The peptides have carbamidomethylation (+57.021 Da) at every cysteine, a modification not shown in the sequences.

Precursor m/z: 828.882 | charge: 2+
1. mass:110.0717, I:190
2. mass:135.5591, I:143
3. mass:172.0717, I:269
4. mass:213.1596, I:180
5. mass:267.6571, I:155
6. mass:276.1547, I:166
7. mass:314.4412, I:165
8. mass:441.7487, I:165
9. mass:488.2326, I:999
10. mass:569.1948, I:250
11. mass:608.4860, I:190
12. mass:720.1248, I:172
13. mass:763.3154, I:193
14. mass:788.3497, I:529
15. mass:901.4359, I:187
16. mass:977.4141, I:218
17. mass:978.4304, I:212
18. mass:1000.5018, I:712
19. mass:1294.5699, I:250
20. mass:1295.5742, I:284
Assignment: NGGNNEAVIYHPDEK - 90%
Modifications: none
Species: Bacillus amyloliquefaciens
Neutral mass: 1655.749 Da
Order taken from the database: N1-G2, G3-A7, Y10-H11, P12-D13, E14-K15
Matched peaks: immonium H at 110.0717 | b2 at 172.0717 | internal-VI at 213.1596 | y2 at 276.1547 | y4 at 488.2326 | b6-17 at 569.1948 | y6 at 788.3497 | y7 at 901.4359 | y8 at 1000.5018

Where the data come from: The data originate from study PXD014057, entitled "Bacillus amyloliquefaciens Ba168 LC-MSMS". Source species: Bacillus amyloliquefaciens. Sample conditions: strain: Ba168 (CGMCC 6462); material: culture supernatant proteins; medium: inorganic nitrogen medium (glucose, ammonium sulfate); time: 72 h; extract: ammonium sulfate precipitate, tryptic digest. Proteins were subjected to digestion with trypsin. MS used: Q Exactive.